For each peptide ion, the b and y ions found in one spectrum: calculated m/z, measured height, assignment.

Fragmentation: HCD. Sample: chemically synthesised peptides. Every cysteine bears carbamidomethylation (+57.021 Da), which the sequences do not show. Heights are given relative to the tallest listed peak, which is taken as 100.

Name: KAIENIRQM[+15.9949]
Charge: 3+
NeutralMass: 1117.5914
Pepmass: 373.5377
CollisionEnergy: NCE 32
mz: [166.053,200.139,294.112,313.223,413.251,442.266,450.213,556.309,563.297,669.393,677.340]
intensity: [31,28,8,61,14,25,100,17,21,10,8]
label: ["y1","b2","y2","b3","b7^2+","b4","y3","b5","y4","b6","y5"]

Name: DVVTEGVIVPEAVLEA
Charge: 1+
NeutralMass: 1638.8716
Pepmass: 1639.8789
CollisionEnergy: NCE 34
mz: [215.103,219.098,314.171,332.182,415.219,431.250,502.287,544.261,601.283,700.351,728.383,813.435,827.451,912.504,1209.636]
intensity: [7,1,14,3,11,1,1,8,66,100,45,53,9,11,1]
label: ["b2","y2","b3","y3","b4","y4","y5","b5","b6","b7","y7","b8","y8","b9","b12"]

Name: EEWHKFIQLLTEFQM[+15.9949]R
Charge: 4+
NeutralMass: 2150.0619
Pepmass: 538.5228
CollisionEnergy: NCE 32
mz: [175.119,225.610,259.092,299.144,322.154,355.666,450.213,485.743,527.273,549.772,582.231,597.281,606.314,662.856,710.326,713.380,726.324,827.372,970.478,1098.537,1211.621]
intensity: [21,5,10,28,40,2,100,4,15,20,4,89,47,12,4,4,35,32,12,4,3]
label: ["y1","y3^2+","b2","y4^2+","y2","b5^2+","y3","b7^2+","y8^2+","b8^2+","b4","y4","b9^2+","b10^2+","b5","b11^2+","y5","y6","b7","b8","b9"]